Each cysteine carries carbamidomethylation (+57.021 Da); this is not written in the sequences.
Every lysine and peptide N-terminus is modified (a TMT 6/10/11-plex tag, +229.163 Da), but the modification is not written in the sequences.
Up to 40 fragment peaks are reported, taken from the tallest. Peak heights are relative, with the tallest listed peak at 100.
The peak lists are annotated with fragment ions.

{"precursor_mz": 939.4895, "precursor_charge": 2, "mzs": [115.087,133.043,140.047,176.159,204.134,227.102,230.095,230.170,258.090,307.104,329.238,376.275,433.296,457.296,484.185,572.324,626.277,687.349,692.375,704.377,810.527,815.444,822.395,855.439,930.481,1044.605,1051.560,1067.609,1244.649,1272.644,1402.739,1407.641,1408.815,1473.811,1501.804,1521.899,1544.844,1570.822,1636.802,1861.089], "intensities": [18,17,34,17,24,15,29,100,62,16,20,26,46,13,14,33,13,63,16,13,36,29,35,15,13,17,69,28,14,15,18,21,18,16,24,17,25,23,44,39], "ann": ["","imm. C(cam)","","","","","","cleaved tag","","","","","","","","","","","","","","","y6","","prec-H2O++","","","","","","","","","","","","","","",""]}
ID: FGRLSHEMLRSCR (25%); else CNEPSVWSQ(+0.98)LAK (10%); else CN(+0.98)EPSVWSQLAK (10%)
Observed mass: 1876.964 Da

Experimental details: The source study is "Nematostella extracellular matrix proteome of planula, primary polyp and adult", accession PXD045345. The specimen is from Nematostella vectensis. Experimental condition: material: decellularized mesoglea (extracellular matrix). The digesting enzyme was trypsin. Run on Q Exactive.